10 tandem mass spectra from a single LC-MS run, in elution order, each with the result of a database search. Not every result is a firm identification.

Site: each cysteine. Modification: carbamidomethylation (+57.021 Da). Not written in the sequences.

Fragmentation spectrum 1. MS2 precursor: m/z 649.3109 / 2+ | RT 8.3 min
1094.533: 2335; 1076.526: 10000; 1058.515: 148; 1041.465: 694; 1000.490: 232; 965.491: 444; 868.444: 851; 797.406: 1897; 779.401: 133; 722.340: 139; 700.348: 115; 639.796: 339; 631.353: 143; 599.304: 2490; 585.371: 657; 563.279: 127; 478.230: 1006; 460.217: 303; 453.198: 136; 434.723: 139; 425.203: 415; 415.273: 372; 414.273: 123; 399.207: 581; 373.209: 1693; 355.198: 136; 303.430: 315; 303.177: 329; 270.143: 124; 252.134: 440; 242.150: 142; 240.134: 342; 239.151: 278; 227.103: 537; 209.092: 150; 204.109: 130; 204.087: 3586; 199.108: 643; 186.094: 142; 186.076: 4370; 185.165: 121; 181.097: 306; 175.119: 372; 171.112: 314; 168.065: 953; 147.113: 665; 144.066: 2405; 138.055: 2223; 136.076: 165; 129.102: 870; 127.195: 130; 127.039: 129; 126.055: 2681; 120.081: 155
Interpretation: unassigned

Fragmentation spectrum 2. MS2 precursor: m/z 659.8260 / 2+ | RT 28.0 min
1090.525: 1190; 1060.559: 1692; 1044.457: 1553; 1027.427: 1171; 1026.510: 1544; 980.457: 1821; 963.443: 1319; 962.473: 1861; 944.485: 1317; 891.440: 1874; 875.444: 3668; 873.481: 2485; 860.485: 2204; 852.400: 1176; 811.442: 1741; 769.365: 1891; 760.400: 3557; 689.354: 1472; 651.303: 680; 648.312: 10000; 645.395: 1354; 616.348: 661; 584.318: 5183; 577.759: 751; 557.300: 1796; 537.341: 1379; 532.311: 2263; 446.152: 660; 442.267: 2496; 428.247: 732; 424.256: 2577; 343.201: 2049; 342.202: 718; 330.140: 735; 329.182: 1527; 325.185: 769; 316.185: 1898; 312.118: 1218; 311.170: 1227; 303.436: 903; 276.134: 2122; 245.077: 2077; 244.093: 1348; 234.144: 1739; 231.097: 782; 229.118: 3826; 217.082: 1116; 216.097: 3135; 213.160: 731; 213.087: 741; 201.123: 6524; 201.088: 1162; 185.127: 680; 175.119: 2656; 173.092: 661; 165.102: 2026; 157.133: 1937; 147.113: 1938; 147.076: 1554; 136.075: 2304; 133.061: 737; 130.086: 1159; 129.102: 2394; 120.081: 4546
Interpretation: DISQNLPM[Oxidation]QTR
Match probability: 40%
Peak identities: 175.12 y1 | 648.31 y5 | 875.44 y7 | 1090.53 y9 | 229.12 b2 | 584.32 y5-64 | 811.44 y7-64 | 201.12 a2 | 311.17 int(ISQ-18) | 325.19 int(NLP) | 329.18 int(ISQ) | 330.14 int(SQN)

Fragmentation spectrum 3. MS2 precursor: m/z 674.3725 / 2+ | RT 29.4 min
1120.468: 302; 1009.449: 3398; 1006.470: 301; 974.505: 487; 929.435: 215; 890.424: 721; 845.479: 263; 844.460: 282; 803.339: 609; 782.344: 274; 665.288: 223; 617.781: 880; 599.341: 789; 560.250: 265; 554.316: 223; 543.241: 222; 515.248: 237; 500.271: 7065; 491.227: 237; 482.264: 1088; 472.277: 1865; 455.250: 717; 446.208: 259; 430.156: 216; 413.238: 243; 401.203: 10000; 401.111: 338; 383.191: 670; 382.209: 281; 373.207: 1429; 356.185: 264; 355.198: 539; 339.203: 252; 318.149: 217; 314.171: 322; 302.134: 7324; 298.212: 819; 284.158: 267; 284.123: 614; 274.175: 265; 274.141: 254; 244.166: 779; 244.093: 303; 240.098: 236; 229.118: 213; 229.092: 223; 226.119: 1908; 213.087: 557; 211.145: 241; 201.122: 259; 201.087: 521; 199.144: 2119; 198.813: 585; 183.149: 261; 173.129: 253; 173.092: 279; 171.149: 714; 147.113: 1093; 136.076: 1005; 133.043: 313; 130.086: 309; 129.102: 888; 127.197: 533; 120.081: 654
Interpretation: unknown

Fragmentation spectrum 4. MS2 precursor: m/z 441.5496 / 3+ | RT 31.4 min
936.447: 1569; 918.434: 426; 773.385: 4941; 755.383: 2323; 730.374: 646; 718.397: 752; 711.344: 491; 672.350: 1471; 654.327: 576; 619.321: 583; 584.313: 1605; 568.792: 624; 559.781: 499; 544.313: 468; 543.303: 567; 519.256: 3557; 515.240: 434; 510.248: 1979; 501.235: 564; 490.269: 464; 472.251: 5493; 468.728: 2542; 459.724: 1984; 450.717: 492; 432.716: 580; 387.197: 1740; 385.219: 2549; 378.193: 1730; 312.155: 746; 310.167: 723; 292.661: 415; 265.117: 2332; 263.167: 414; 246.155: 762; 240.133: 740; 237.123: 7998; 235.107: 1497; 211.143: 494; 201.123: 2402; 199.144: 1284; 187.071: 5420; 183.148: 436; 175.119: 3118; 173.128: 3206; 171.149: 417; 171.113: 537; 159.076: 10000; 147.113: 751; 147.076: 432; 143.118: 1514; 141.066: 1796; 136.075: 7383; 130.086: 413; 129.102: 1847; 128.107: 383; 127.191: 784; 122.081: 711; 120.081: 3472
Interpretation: not identified

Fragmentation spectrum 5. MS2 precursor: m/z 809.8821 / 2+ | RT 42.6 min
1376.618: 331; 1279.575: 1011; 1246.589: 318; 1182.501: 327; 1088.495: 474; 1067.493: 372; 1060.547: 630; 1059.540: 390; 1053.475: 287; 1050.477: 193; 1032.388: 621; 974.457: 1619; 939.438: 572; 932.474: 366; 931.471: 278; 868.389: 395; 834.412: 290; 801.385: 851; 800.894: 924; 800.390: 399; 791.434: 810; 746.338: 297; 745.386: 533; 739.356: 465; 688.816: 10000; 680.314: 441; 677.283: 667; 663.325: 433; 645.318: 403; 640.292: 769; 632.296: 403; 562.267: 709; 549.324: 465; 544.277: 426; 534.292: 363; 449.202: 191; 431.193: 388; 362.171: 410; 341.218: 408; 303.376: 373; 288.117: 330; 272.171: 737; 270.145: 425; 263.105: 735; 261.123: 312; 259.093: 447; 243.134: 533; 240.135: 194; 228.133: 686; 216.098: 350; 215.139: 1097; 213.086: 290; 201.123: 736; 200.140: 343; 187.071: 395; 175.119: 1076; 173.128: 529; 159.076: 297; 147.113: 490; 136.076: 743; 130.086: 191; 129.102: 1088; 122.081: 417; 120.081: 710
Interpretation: unidentified

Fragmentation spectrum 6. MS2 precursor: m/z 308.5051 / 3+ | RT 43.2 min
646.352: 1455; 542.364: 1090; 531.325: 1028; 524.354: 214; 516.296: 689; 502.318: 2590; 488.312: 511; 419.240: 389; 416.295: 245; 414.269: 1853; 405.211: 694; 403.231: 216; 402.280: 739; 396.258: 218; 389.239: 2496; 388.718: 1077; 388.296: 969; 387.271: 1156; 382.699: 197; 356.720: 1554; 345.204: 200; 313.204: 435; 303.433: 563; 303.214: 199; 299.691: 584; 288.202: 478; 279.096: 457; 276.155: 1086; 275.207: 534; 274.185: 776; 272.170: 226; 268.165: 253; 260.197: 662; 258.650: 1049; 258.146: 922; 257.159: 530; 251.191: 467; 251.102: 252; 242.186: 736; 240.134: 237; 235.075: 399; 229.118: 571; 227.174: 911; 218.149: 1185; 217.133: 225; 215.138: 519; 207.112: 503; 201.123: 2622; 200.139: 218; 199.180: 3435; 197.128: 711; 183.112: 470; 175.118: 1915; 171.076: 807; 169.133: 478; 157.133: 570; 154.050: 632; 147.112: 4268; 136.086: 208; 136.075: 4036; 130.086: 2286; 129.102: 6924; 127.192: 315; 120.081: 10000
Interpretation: not identified

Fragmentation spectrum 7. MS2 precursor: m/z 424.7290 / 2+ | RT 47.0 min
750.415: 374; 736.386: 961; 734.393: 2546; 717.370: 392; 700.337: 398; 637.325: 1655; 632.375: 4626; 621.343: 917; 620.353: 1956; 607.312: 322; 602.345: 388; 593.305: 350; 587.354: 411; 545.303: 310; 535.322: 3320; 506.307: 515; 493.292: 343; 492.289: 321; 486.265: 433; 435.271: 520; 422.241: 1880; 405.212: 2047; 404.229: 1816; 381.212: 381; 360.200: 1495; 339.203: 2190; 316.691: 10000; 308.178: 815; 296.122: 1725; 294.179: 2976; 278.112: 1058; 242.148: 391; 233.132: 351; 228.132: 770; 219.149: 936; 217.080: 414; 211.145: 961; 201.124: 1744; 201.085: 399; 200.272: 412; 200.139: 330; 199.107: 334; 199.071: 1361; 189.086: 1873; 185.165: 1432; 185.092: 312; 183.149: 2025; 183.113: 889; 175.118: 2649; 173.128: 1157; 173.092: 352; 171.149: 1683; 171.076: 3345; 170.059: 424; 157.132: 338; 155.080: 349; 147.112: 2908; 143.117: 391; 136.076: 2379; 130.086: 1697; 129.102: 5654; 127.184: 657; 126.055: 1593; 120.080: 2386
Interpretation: ESPLQFK
Match probability: 85%
Chemical formula: C39H61N9O12
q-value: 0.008
Order taken from the database: E1-S2
Peak identities: 147.11 y1 | 294.18 y2 | 422.24 y3 | 535.32 y4 | 632.38 y5 | 316.69 y5^2+ | 217.08 b2 | 129.10 y1-18 | 130.09 y1-17 | 404.23 y3-18 | 405.21 y3-17 | 308.18 y5-17^2+ | 199.07 b2-18 | 296.12 b3-18 | 189.09 a2 | 183.15 int(PL-28) | 185.09 int(SP) | 211.15 int(PL) | 242.15 int(LQ) | 339.20 int(PLQ) | 486.27 int(PLQF) | 120.08 imm(F)

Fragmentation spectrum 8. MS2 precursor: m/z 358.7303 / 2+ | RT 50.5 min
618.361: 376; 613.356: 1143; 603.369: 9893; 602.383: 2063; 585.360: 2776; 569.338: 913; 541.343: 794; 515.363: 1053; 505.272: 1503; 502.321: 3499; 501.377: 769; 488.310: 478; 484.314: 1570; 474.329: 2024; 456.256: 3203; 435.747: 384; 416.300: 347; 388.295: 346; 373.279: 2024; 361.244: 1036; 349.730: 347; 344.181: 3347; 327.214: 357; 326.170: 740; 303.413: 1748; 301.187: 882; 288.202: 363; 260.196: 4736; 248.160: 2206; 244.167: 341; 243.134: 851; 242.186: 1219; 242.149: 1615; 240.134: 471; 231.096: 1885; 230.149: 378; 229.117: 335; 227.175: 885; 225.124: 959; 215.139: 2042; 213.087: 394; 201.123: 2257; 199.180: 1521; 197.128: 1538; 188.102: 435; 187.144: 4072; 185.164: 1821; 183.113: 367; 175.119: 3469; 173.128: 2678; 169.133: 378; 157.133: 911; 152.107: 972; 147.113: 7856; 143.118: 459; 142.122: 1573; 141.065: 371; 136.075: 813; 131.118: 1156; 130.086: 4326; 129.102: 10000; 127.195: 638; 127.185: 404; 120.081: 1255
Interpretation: unidentified

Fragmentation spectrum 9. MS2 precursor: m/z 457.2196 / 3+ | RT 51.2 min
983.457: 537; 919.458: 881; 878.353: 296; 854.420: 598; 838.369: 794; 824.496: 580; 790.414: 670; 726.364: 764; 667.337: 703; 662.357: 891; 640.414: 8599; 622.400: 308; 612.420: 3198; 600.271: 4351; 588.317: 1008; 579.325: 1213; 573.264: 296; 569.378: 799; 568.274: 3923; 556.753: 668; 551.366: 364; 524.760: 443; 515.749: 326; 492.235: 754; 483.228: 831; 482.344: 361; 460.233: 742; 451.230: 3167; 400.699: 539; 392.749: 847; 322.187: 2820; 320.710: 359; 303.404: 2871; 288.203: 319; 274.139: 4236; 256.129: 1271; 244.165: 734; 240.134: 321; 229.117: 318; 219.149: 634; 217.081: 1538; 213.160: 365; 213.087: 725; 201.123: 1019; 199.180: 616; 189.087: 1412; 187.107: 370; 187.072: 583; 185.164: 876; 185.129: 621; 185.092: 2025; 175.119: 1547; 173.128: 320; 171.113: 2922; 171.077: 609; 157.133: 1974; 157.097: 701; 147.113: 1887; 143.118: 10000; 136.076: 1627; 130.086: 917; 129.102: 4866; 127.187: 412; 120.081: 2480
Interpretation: GLSEEQM[Oxidation]KEFR
Match probability: 99%
Chemical formula: C57H92N16O21S
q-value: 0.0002
Order taken from the database: G1-L2
Peak identities: 175.12 y1 | 322.19 y2 | 451.23 y3 | 579.33 y4 | 726.36 y5 | 854.42 y6 | 983.46 y7 | 492.24 y7^2+ | 556.75 y8^2+ | 600.27 y9^2+ | 171.11 b2 | 919.46 y7-64 | 460.23 y7-64^2+ | 483.23 y7-18^2+ | 524.76 y8-64^2+ | 568.27 y9-64^2+ | 240.13 b3-18 | 143.12 a2 | 120.08 imm(F)

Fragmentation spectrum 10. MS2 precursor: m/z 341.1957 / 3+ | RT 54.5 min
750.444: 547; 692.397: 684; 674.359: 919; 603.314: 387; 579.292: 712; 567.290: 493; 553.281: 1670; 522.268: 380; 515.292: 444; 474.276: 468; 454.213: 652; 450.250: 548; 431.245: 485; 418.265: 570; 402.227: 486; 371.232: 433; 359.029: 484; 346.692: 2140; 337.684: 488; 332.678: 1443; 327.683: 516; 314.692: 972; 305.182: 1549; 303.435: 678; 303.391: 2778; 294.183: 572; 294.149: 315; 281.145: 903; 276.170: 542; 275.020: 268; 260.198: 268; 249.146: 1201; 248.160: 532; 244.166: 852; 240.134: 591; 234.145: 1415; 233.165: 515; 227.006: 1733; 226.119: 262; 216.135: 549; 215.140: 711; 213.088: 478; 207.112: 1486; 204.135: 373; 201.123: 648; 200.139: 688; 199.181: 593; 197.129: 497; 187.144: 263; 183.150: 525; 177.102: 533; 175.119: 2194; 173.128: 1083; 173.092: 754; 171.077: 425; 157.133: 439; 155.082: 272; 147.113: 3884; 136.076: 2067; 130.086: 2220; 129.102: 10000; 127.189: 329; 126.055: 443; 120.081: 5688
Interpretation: no peptide assigned

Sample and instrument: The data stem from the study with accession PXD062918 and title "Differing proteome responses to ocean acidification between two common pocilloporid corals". Sample organism: Stylophora pistillata. Sample conditions: material: whole body tissue; treatment: seawater pCO2 ~480 ppm (control); time: 62 days; medium: seawater at 28 C; method: Q Exactive HF, label-free. Enzyme used for proteolysis: trypsin. Fragmentation used: HCD.